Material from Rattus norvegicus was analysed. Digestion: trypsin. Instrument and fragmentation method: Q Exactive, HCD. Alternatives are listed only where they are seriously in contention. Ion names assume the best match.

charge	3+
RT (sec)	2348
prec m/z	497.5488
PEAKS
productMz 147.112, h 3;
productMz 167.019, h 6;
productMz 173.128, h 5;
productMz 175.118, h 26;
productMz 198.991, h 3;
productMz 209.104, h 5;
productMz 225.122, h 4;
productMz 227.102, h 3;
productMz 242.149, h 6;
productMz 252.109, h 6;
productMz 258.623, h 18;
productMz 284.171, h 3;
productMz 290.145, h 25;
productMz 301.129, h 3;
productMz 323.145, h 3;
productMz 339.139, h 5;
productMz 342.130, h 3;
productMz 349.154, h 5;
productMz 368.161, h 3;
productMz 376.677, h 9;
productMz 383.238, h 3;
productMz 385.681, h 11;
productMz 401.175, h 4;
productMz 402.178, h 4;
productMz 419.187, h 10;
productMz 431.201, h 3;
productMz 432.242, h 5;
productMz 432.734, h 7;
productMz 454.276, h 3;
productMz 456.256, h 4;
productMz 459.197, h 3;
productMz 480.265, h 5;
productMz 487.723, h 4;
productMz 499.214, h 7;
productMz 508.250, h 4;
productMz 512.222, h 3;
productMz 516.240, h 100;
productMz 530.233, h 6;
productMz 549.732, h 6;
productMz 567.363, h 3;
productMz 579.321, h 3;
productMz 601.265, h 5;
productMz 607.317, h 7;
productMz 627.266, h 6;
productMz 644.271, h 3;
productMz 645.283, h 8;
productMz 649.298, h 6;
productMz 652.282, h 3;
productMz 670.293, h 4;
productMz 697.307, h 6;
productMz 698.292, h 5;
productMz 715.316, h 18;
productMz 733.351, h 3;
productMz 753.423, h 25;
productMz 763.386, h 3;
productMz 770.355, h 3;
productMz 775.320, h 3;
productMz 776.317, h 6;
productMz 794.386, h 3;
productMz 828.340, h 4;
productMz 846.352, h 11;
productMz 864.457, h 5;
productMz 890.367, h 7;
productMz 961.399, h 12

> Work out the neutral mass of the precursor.
Subtract 1.00728 from the m/z and multiply the result by 3: 1489.625 Da.

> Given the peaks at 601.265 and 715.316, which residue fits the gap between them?
The observed gap, 114.051, agrees with the residue mass of asparagine (N), 114.043.

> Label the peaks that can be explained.
175.118 is y1 +R, 290.145 is y2 +D, 419.187 is y3 +E, 516.240 is y4 +P, 258.623 is y4^2, 645.283 is y5 +E, 323.145 is y5^2, 776.317 is y6 +M, 890.367 is y7 +N, 961.399 is y8 +A, 549.732 is y9^2 +H, 530.233 is b5, 601.265 is b6 +A, 715.316 is b7 +N, 846.352 is b8 +M, 401.175 is y3-H2O, 499.214 is y4-NH3, 627.266 is y5-H2O, 512.222 is b5-H2O, 697.307 is b7-H2O, 698.292 is b7-NH3, 349.154 is b7-H2O^2, 828.340 is b8-H2O, 209.104 is internal HA, 227.102 is internal EP, 301.129 is internal YH, 342.130 is internal PED, 402.178 is internal TYH, 459.197 is internal GTYH

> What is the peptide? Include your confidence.
#1 AGTYHANMEPEDR, probability 99%
Likely co-fragmented peptide: LQGEIAHVK (2+, m/z 497.79): 147.112 is y1, 242.149 is b2, 383.238 is y3, 454.276 is y4, 567.363 is y5, 753.423 is y7